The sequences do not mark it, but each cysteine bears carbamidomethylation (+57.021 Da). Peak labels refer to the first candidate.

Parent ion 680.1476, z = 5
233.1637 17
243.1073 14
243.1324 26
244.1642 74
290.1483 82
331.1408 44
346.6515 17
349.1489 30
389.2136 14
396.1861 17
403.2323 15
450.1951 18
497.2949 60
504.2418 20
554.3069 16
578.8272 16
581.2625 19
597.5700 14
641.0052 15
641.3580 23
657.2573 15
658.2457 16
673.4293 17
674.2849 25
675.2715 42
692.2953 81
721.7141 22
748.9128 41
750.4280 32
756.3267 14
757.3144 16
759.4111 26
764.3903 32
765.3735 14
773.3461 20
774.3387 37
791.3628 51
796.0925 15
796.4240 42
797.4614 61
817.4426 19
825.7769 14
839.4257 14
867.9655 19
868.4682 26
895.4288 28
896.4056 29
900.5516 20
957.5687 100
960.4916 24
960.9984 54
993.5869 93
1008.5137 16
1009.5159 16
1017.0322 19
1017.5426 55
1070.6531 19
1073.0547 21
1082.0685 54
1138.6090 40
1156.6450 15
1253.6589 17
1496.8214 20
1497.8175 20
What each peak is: internal-NQ = 243.11; internal-IE = 243.13; y_2 = 244.16; b_3-H2O = 331.14; b_3 = 349.15; internal-KYP = 389.21; b_4 = 450.20; y_9^2 = 497.29; internal-PDKY = 504.24; y_10^2 = 578.83; y_16^3 = 641.01; b_6-H2O = 674.28; b_6-NH3 = 675.27; b_6 = 692.30; y_18^3 = 721.71; y_13^2 = 748.91; y_19^3 = 759.41; b_7-H2O = 773.35; b_7-NH3 = 774.34; b_7 = 791.36; y_7 = 797.46; y_14^2 = 817.44; y_21^3 = 825.78; y_15^2 = 867.97; y_15^2 isotope = 868.47; y_16^2 = 961.00; y_9 = 993.59; y_17^2 = 1017.54; y_18-H2O^2 = 1073.05; y_18^2 = 1082.07; y_19^2 = 1138.61; y_10 = 1156.65; y_13 = 1496.82; y_13 isotope = 1497.82
Peptide: NSFTNQVMAQIELWTHPDKYPVGVHFLPK 99%
Mods: none | Formula: C158H234N40O42S | Calculated mass: 3395.7125 Da | Backbone bonds with an ion: 16 of 28 | Neutral mass: 3395.702 Da

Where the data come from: Species sampled: Homo sapiens. Sample conditions: material: glioblastoma cell line cells. These are HCD spectra.